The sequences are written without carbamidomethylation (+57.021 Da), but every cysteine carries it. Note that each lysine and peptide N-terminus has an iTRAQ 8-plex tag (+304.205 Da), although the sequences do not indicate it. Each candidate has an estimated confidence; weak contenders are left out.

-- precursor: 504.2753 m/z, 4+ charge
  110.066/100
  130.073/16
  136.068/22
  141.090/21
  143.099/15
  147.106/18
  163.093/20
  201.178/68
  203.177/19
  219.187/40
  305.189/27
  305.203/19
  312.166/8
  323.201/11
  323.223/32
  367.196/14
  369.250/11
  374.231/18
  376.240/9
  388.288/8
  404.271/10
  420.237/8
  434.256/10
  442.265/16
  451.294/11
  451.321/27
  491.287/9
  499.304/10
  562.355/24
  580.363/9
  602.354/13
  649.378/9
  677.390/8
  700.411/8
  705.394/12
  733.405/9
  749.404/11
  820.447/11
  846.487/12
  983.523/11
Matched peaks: 451.321 -> y1 +K, 442.265 -> b1 +H, 733.405 -> b4 +GYA, 367.196 -> b4^2, 846.487 -> b5 +I, 983.523 -> b6 +H, 749.404 -> y10-18^2, 705.394 -> a4
Peptide call: HGYAIHMYTANK
Est. probability: 0.65
Not ruled out: EPMEQRPFDEK (prob. 0.05)
The evidence is split between these peptides.
Observed mass: 2013.072 Da

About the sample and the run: Species sampled: Arachis hypogaea. Conditions of this sample: run type: fraction series; material: shell; extract: high-pH reversed-phase peptide fraction; itraq channels: mixed treatment conditions. Enzyme: trypsin. Instrument for these spectra: TripleTOF 5600.